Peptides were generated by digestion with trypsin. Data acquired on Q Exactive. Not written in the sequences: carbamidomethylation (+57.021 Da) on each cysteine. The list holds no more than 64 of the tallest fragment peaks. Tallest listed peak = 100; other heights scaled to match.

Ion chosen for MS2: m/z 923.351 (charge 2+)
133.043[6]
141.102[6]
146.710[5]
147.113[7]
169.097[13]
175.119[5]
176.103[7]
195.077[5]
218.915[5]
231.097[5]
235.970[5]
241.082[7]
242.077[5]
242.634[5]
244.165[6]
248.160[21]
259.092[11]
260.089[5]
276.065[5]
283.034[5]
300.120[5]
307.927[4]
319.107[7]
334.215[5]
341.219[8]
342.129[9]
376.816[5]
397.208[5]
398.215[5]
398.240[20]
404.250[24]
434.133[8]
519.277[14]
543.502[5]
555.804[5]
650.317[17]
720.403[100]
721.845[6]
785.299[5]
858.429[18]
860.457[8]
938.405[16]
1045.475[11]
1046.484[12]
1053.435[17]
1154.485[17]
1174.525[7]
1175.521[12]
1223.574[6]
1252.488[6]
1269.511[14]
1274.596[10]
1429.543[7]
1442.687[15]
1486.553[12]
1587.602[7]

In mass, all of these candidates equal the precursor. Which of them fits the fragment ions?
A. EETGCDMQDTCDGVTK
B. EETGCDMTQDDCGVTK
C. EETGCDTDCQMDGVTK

Answer: C, EETGCDTDCQMDGVTK. Counting the matched b and y ions gives 10 for A, 9 for B and 13 for C.

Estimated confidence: confident, 99%
Peak annotations: 133.043 is immonium C(cam) | 147.113 is y1 | 231.097 is a2 | 241.082 is b2-H2O | 248.160 is y2 | 259.092 is b2 | 319.107 is internal TGC | 342.129 is b3-H2O | 404.250 is y4 | 434.133 is internal TGCD | 519.277 is y5 | 650.317 is y6 | 785.299 is y14-H2O++ | 938.405 is y8 | 1053.435 is y9 | 1154.485 is y10 | 1252.488 is y11-NH3 | 1269.511 is y11 | 1429.543 is y12 | 1486.553 is y13 | 1587.602 is y14